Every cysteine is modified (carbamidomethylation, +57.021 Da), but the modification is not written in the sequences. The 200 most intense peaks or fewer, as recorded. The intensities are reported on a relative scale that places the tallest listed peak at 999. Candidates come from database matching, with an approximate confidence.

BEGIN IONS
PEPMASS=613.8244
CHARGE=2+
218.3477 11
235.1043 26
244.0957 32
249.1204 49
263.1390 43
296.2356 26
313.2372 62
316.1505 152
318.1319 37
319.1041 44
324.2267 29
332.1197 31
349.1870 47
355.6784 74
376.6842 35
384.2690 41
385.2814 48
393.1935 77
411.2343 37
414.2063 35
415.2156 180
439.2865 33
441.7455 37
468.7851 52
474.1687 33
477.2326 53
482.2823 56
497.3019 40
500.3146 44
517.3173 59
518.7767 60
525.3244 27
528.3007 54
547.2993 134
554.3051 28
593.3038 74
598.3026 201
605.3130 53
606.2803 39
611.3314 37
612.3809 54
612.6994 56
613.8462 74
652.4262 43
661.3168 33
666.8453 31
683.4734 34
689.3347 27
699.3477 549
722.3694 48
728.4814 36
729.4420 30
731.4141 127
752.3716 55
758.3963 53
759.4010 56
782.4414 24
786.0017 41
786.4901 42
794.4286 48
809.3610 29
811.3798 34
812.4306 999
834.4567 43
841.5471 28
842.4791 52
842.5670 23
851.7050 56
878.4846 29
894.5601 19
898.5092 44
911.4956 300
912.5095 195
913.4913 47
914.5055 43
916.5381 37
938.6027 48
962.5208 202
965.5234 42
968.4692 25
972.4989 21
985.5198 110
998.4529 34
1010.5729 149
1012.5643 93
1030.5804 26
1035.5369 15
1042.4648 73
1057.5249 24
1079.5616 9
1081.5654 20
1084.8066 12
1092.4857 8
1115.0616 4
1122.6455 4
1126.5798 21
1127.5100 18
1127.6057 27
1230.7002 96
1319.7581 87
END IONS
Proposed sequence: SEVVLTFFER
Match confidence: 99%
Precursor error: -0.0 ppm
Share of listed intensity explained: 41%
Bond coverage: 5 of 9
Species: Homo sapiens
Stretches of unproven order: S1-E2, F7-R10
Ions assigned: {"812.4306": "y6", "699.3477": "y5", "911.4956": "y7", "598.3026": "y4", "415.2156": "b4", "316.1505": "b3", "1010.5729": "y8", "528.3007": "b5", "605.3130": "parent-NH3^2", "758.3963": "b7-H2O", "794.4286": "y6-H2O", "611.3314": "b6-H2O"}

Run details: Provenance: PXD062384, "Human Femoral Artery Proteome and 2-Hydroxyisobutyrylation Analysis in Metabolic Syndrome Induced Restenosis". The material is from Homo sapiens. The proteins had been digested by trypsin. Spectrometer: timsTOF Pro. Fragment peaks have been charge-reduced to 1+ wherever their charge could be determined.